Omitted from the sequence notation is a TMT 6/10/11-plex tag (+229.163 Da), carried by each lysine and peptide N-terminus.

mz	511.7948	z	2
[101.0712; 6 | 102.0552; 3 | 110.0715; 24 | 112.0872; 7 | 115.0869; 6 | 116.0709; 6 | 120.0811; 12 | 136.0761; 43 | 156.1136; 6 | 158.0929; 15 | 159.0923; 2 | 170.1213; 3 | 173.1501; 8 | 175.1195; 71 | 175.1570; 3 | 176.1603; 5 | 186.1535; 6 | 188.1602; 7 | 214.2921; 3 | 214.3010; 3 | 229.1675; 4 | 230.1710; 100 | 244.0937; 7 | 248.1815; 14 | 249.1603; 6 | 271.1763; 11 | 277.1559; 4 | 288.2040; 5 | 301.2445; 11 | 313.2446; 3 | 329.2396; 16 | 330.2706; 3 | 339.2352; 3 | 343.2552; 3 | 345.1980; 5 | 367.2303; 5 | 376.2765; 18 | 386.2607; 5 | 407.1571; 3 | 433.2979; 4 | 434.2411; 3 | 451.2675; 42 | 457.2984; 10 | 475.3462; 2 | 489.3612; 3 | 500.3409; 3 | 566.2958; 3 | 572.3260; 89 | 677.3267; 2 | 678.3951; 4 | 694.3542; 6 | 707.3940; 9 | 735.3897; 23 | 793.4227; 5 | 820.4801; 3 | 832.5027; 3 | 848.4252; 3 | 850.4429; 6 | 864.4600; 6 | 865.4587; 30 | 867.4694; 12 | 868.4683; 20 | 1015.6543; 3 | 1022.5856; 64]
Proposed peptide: DVAGYLR
How sure: 0.75
Other possibilities: none of these [0.25]
Observed mass: 1021.575 Da
Peaks accounted for: 112.0872 (imm R-17) | 136.0761 (imm Y) | 158.0929 (y1-17) | 175.1195 (y1) | 230.1710 (cleaved tag) | 271.1763 (y2-17) | 288.2040 (y2) | 345.1980 (b1) | 434.2411 (y3-17) | 451.2675 (y3) | 572.3260 (b4) | 678.3951 (y6) | 707.3940 (a5) | 735.3897 (b5) | 1022.5856 (precursor)

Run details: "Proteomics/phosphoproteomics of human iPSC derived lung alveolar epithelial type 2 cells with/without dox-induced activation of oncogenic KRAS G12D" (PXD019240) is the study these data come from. Taxonomy: Homo sapiens. The sample: strain: iPSC line with NKX2-1 GFP and SFTPC tdTomato reporters; material: iPSC-derived alveolar epithelial type 2 cells; genotype: doxycycline-inducible KRAS G12D in AAVS1; extract: whole proteome; tmt mix: doxycycline vs vehicle. Digestion was done with trypsin. Source instrument: Q Exactive HF-X. Note that fragments of known charge are reported as if singly charged.